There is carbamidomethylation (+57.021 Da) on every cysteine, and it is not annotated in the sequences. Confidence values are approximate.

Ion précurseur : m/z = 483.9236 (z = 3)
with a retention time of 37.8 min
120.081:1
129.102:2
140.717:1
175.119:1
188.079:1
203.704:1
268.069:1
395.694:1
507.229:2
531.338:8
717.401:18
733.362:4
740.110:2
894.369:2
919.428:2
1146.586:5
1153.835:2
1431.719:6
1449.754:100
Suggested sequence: FRNLSDGETRVR
Match confidence: strong
Precursor mass error: +0.4 ppm
Share of listed intensity explained: 88%
Cleavages seen: 5 of 11
Neutral mass: 1448.749 Da
Stretches of unproven order: F1-R2, N3-D6, T9-V11
Marked peaks:
imm(F)	120.081
y1	175.119
b7++	395.694
y4	531.338
y6	717.401
b6	733.362
b8	919.428
y10	1146.586
precursor	1449.754

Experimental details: The biological material was derived from Salmonella enterica subsp. enterica serovar Typhimurium str. 14028S. Recorded for this sample: strain: 14028s (NCTC 12023); genotype: wild type; material: whole cell lysate; treatment: growth temperature 20 °C; medium: LB medium. enzyme=trypsin. Recorded on Q Exactive.